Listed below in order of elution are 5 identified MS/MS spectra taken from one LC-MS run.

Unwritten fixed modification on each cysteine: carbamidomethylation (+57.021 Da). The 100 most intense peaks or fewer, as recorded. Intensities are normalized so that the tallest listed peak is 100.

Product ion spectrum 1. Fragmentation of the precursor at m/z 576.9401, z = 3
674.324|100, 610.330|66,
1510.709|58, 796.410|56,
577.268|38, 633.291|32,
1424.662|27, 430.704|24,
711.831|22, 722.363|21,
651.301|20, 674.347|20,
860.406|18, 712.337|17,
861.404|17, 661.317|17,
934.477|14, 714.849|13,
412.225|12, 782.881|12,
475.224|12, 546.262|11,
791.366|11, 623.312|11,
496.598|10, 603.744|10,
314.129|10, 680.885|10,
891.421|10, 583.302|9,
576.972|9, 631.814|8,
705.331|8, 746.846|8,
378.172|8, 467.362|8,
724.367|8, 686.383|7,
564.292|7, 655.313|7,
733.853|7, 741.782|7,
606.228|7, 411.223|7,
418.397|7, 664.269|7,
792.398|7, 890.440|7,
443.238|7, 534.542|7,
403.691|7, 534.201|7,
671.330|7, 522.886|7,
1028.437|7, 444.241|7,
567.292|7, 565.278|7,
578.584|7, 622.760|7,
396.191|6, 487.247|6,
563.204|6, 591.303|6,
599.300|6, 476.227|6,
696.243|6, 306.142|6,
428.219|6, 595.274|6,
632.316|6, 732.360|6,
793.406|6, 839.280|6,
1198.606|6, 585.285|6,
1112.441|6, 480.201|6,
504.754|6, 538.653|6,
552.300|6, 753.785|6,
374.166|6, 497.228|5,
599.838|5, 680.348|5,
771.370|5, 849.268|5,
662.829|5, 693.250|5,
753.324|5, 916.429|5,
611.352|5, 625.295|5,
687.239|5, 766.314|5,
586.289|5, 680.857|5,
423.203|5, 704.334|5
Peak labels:
mz,ion
674.324,y6
860.406,y7 +W
430.704,y7 2+
599.300,y10 2+ +LSH
1510.709,y13 +SPE
791.366,y14 2+ +A
306.142,b3 +FAS
732.360,b7
412.225,y4-CH4SO
610.330,y6-CH4SO
796.410,y7-CH4SO
567.292,y10-CH4SO 2+
655.313,y11-NH3 2+
746.846,y13-H2O 2+
861.404,y7 isotope
Leading candidate: FASPELSHWPTPM[Oxidation]GR, probable, 90%
Modified residues: oxidation on M13
Chemical formula: C78H113N21O22S
Monoisotopic mass: 1727.8090 Da
Cleavages seen: 7 of 14
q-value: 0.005
Residues the ladder does not order: P4-E5, L6-S7, P10-R15

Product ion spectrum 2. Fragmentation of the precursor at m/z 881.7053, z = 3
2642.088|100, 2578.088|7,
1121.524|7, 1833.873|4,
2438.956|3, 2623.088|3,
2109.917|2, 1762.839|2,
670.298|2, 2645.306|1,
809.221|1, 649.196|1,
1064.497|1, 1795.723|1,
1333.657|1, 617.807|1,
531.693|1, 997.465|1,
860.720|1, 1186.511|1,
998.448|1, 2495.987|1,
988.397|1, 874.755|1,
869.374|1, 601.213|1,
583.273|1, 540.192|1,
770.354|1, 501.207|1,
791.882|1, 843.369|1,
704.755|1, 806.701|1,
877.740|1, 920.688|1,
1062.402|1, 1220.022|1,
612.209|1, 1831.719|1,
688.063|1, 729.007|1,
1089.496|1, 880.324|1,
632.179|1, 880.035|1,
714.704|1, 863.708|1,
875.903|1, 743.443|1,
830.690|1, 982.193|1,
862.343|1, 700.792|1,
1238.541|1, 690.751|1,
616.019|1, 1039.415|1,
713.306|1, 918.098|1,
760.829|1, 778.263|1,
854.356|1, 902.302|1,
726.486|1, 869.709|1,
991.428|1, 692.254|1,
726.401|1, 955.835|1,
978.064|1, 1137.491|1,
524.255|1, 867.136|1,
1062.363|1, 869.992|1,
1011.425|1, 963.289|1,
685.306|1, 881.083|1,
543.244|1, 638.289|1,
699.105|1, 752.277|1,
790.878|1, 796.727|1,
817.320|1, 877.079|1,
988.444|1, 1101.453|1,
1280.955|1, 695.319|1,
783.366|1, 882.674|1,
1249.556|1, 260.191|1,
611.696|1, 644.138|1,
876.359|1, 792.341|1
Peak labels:
mz,ion
583.273,y5
670.298,y6 +S
1064.497,y10
1121.524,y11 +G
617.807,y12 2+ +L
1333.657,y13 +V
790.878,y15 2+ +CS
1833.873,y18 +PGV
997.465,y19 2+ +C
612.209,b10 2+
862.343,b16 2+
988.444,y19-H2O 2+
Leading candidate: CKDMDCPGVCSVLGGSHISTYDGK, probable, 90%
Modified residues: only the fixed ones
Chemical formula: C107H171N31O39S4
Monoisotopic mass: 2642.1233 Da
Cleavages seen: 11 of 23
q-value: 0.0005
Residues the ladder does not order: C1-D5, P7-V9, G15-S16, H17-I18, T20-K24

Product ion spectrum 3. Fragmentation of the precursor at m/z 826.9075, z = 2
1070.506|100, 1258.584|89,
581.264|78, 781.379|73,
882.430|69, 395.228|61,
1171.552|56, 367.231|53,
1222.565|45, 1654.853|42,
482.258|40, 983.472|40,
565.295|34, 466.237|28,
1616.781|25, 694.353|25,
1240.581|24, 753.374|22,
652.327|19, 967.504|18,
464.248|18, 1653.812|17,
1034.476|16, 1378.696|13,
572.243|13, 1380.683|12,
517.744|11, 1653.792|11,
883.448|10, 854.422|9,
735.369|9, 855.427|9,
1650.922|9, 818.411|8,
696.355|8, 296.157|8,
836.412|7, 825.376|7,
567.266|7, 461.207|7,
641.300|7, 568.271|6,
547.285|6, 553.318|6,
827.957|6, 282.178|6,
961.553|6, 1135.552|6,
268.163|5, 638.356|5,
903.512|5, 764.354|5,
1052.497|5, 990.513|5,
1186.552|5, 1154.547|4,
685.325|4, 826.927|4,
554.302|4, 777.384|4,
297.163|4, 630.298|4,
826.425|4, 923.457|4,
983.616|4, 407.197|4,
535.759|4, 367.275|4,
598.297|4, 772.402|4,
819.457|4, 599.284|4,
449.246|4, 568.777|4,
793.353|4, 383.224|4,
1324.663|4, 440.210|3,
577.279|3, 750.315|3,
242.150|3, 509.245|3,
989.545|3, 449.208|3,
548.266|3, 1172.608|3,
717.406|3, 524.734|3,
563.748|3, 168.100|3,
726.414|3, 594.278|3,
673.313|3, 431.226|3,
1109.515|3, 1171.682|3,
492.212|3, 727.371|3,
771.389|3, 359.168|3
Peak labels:
mz,ion
466.237,y3 +YQR
581.264,y4 +D
694.353,y5 +I
781.379,y6 +S
882.430,y7 +T
983.472,y8 +T
1070.506,y9 +S
535.759,y9 2+
1171.552,y10 +T
1258.584,y11 +S
296.157,b3 +[Gln->pyro-Glu]-QAL
395.228,b4 +V
482.258,b5 +S
771.389,b8 +TST
449.208,y3-NH3
764.354,y6-NH3
1052.497,y9-H2O
577.279,y10-H2O 2+
1240.581,y11-H2O
464.248,b5-H2O
565.295,b6-H2O
652.327,b7-H2O
753.374,b8-H2O
854.422,b9-H2O
268.163,a3
367.231,a4
855.427,b9-H2O isotope
Leading candidate: [Gln->pyro-Glu]-QALVSTSTTSIDYQR, secure, 99%
Modified residues: cyclisation to pyroglutamate on the N-terminus
Chemical formula: C70H113N19O27
Monoisotopic mass: 1651.8053 Da
Cleavages seen: 10 of 14
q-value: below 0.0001
Residues the ladder does not order: Q1-L3, Y13-R15

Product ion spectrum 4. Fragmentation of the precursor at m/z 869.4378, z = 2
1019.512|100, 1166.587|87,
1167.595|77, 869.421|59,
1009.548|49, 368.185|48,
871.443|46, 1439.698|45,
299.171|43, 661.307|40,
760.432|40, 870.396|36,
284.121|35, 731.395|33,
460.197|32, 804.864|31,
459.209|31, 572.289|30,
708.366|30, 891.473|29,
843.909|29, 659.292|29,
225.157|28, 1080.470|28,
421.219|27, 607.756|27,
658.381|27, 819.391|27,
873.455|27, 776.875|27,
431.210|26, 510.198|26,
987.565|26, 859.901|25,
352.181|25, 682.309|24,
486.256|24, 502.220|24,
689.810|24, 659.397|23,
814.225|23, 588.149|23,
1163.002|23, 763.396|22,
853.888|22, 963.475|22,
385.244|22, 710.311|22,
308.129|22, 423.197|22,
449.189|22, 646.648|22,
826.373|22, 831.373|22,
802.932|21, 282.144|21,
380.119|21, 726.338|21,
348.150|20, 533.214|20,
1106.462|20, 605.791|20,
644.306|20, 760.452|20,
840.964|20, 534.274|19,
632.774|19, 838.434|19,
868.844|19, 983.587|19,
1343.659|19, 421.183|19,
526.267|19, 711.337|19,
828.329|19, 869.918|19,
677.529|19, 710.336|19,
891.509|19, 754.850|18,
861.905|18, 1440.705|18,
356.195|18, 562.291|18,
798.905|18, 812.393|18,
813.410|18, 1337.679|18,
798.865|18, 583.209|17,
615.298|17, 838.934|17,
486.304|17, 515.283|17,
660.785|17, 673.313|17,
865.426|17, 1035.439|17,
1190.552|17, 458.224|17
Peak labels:
mz,ion
486.304,y4
658.381,y6 +TA
1019.512,y9 +EMT
1166.587,y10 +F
1439.698,y12 +CI
299.171,b3 +NAL
459.209,b4 +C
572.289,b5 +I
1080.470,b9
873.455,y8-NH3
711.337,y12-H2O 2+
282.144,b3-NH3
831.373,b7-NH3
431.210,a4
534.274,LCIF internal
1167.595,y10 isotope
1440.705,y12 isotope
Leading candidate: NALCIFEMTTATPLR, probable, 90%
Modified residues: only the fixed ones
Chemical formula: C75H124N20O23S2
Monoisotopic mass: 1736.8590 Da
Cleavages seen: 6 of 14
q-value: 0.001
Residues the ladder does not order: N1-L3, E7-T9, T10-A11, T12-R15

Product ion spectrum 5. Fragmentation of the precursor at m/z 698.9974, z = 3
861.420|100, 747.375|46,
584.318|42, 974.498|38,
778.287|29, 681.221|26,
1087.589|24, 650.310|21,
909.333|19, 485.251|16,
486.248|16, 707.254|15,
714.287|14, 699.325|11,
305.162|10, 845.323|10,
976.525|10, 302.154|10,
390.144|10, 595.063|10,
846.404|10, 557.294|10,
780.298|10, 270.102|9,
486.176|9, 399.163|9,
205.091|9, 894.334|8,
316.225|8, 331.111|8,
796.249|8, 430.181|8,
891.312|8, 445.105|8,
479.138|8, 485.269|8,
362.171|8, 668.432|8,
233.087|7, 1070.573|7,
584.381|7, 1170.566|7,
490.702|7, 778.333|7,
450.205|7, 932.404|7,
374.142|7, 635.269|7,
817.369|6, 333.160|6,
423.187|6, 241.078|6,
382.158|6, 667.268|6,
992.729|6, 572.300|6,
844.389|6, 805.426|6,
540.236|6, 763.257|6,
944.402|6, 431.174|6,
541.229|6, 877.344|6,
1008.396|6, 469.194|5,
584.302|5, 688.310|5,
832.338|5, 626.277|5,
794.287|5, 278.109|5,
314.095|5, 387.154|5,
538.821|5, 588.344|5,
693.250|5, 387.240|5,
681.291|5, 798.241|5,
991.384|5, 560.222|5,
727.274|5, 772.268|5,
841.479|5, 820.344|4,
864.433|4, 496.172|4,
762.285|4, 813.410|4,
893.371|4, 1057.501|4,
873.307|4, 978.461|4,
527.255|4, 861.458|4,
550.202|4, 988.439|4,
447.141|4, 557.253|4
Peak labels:
mz,ion
485.251,y3 +YFR
584.318,y4 +V
747.375,y5 +Y
861.420,y6 +N
974.498,y7 +I
1087.589,y8 +L
431.174,b4
560.222,b5 +E
707.254,b6 +M[Oxidation]
778.287,b7 +A
909.333,b8 +M
1008.396,b9 +V
305.162,y2-NH3
844.389,y6-NH3
1070.573,y8-NH3
714.287,b7-CH4SO
891.312,b8-H2O
944.402,b9-CH4SO
1170.566,b11-CH4SO
302.154,AMV internal
Leading candidate: DLDSEM[Oxidation]AMVLINYVYFR, secure, 99%
Modified residues: oxidation on M6
Chemical formula: C94H143N21O29S2
Monoisotopic mass: 2093.9802 Da
Cleavages seen: 11 of 16
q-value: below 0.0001
Residues the ladder does not order: D1-S4, Y15-R17

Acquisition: Digestion enzyme: trypsin. MS used: timsTOF Pro.